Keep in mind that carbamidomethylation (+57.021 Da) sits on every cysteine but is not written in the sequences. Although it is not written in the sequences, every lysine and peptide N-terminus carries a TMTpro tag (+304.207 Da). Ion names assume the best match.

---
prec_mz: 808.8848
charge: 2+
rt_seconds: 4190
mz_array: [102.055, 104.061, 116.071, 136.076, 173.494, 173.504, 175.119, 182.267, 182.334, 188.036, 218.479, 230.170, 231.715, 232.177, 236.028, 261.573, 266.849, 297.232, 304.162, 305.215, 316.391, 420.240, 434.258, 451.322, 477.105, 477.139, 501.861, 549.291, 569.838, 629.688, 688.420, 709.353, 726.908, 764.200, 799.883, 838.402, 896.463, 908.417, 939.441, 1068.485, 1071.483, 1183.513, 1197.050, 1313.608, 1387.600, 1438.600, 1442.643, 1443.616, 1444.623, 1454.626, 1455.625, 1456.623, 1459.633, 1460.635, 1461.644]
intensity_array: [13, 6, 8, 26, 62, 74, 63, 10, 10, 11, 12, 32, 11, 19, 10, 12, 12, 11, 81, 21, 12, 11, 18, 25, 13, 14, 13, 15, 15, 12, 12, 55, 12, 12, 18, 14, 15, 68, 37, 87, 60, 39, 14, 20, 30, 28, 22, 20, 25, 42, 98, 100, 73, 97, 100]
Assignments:
m/z 102.055: imm E
m/z 136.076: imm Y
m/z 175.119: y1
m/z 304.162: y2
m/z 305.215: tag ion
m/z 434.258: b1
m/z 709.353: y5
m/z 799.883: prec-H2O²⁺
m/z 838.402: y6
m/z 908.417: b5
m/z 939.441: y7
m/z 1068.485: y8
m/z 1071.483: b6
m/z 1183.513: y9
m/z 1313.608: b8
m/z 1442.643: b9
ID: EDQ(+0.98)TEYLEER
Confidence: 99%
Mods: deamidation on Q3 | Elemental formula: C62[13C]7H106N14[15N]2O28 | Calculated mass: 1615.7538 Da | Error: +0.8 ppm | Matched intensity: 37% | Cleavages seen: 8 of 9 | Observed mass: 1615.755 Da

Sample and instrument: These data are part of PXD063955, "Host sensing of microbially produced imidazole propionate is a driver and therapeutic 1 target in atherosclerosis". Derived from Mus musculus. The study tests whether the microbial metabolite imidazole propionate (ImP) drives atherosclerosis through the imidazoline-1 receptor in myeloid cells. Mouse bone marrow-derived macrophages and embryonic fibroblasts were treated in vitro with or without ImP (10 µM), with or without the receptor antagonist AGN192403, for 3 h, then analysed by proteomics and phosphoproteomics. Protein cleavage by trypsin. Acquisition: HCD on Orbitrap Fusion.